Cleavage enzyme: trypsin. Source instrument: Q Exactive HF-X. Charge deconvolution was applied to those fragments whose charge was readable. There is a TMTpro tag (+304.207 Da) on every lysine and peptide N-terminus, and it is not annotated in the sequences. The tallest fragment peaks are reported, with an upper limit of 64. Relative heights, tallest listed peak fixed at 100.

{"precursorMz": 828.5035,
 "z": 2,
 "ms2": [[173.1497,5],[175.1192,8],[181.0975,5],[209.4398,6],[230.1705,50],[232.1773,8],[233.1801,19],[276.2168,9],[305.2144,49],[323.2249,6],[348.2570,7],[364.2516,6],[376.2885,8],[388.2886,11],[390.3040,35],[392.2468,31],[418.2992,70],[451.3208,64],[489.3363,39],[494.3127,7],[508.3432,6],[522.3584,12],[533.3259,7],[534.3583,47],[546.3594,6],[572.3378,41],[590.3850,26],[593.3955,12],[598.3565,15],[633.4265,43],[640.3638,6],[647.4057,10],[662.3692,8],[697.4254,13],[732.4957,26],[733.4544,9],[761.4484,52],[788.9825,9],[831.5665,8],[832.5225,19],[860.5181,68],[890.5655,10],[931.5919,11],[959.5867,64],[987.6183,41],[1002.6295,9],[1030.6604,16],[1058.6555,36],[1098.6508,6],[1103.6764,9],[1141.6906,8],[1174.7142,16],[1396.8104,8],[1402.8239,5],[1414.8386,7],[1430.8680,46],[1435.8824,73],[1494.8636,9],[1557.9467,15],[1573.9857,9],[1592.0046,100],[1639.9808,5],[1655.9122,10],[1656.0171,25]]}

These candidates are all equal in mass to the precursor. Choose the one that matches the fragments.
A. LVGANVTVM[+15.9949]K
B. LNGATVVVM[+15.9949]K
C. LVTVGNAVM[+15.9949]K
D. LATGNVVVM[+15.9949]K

Candidate D. b and y ion matches: 6 for A, 8 for B, 6 for C and 11 for D.

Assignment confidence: near certain
Assignments: 305.2144 [intact tag], 390.3040 [a1], 418.2992 [b1], 451.3208 [y1], 489.3363 [b2], 534.3583 [y2-CH4SO], 590.3850 [b3], 598.3565 [y2], 633.4265 [y3-CH4SO], 647.4057 [b4], 697.4254 [y3], 732.4957 [y4-CH4SO], 733.4544 [a5], 761.4484 [b5], 831.5665 [y5-CH4SO], 832.5225 [a6], 860.5181 [b6], 931.5919 [a7], 959.5867 [b7], 1002.6295 [y7-CH4SO], 1030.6604 [a8], 1058.6555 [b8], 1103.6764 [y8-CH4SO], 1141.6906 [b9-CH4SO], 1174.7142 [y9-CH4SO]